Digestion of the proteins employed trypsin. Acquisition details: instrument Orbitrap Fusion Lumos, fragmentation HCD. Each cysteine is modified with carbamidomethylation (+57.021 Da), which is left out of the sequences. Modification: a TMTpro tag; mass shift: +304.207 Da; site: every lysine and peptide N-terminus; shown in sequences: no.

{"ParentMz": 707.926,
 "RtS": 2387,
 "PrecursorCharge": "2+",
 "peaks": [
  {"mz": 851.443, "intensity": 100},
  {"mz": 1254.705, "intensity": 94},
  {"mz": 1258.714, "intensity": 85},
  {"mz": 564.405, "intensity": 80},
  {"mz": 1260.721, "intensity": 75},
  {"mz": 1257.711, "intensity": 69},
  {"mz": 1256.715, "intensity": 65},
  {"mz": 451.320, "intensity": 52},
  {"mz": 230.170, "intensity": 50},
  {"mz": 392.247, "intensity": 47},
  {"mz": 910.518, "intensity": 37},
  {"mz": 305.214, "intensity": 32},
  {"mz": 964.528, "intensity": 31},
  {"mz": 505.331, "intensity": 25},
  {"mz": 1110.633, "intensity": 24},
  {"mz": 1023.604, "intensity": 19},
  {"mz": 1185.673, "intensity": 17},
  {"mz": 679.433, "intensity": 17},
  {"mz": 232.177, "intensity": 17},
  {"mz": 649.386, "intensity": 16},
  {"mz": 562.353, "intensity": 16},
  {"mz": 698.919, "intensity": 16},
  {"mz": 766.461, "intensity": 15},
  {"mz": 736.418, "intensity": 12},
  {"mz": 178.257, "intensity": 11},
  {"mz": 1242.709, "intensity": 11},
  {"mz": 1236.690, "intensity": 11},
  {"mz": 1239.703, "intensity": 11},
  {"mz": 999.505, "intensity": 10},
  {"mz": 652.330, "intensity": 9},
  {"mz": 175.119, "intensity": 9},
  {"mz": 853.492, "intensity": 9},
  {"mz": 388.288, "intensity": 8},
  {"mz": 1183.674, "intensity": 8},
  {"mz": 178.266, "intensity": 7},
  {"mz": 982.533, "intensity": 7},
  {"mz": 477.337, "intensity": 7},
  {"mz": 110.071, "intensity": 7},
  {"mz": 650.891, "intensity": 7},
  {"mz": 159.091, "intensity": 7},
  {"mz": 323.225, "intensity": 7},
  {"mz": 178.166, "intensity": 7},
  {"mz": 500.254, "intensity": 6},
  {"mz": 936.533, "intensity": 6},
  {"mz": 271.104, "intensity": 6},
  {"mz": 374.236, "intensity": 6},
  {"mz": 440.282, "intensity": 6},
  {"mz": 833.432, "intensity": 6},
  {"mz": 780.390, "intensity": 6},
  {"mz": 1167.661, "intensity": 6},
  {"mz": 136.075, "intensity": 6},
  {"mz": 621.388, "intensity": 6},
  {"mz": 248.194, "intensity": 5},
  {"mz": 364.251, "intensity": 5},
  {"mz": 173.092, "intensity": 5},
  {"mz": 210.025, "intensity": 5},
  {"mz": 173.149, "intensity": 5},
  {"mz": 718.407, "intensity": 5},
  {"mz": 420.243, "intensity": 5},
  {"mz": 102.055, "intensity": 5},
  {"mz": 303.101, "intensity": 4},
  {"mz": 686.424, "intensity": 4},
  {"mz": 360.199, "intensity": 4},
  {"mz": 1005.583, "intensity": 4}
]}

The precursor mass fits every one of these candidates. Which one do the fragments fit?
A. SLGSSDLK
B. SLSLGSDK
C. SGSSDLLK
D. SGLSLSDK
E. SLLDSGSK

Chosen: A (SLGSSDLK). Counting the matched b and y ions gives 14 for A, 6 for B, 7 for C, 8 for D and 6 for E.

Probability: 99%
Fragment assignments: 305.21 intact tag; 364.25 a1; 392.25 b1; 451.32 y1; 477.34 a2; 505.33 b2; 562.35 b3; 564.41 y2; 621.39 a4; 649.39 b4; 679.43 y3; 698.92 precursor-H2O 2+; 718.41 b5-H2O; 736.42 b5; 766.46 y4; 833.43 b6-H2O; 851.44 b6; 853.49 y5; 910.52 y6; 936.53 a7; 964.53 b7; 1005.58 y7-H2O; 1023.60 y7